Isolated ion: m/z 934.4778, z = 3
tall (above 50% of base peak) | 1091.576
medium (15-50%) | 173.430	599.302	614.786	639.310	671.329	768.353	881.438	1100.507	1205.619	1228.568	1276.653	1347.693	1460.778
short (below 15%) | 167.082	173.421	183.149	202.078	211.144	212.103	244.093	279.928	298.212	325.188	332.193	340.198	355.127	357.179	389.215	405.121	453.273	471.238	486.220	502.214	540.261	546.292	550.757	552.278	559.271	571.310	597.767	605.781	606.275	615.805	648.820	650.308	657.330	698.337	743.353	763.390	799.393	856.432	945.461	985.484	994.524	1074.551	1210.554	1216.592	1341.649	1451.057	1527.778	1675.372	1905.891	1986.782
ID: PNKMQGSLEDQIIAANPLLESYGNAK 99%
Calculated monoisotopic mass: 2800.4065 Da
Error: +1.8 ppm
Matched intensity: 77%
Neutral mass: 2800.412 Da
Peptide ends: one end was not made by the enzyme
Order not fixed by the main ion series: P1-N2, G6-S7, N24-K26
Explained peaks: 1091.576 is y10, 1205.619 is y11, 881.438 is y8, 1347.693 is y13, 639.310 is y6, 614.786 is b11++, 768.353 is y7, 1276.653 is y12, 1228.568 is b11, 599.302 is b5, 671.329 is b12++, 1100.507 is b10, 1460.778 is y14, 340.198 is b3, 1341.649 is b12, 552.278 is y5, 994.524 is y9, 546.292 is y10++, 856.432 is b8, 244.093 is int(DQ), 212.103 is b2, 743.353 is b7, 1074.551 is y10-NH3, 389.215 is y4, 550.757 is b10++, 183.149 is int(PL-CO), 985.484 is b9, 453.273 is int(PLLE), 471.238 is b4, 325.188 is int(NPL), 763.390 is b14++, 486.220 is int(LEDQ), 605.781 is b11-H2O++, 1210.554 is b11-H2O, 211.144 is int(PL), 606.275 is b11-NH3++, 357.179 is int(DQI), 332.193 is y3, 298.212 is int(IIA)

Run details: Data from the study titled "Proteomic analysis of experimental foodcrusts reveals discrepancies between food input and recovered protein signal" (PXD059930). Foodcrust extracted in 6 M GuHCl, reduced/alkylated (TCEP/CAA), SP3 bead clean-up, trypsin digestion, C18 ZipTip desalting; nanoLC C18 on Orbitrap Fusion, positive mode DDA top12, HCD. Digestion was done with trypsin. Tandem mass spectra were obtained on Orbitrap Fusion by means of HCD fragmentation.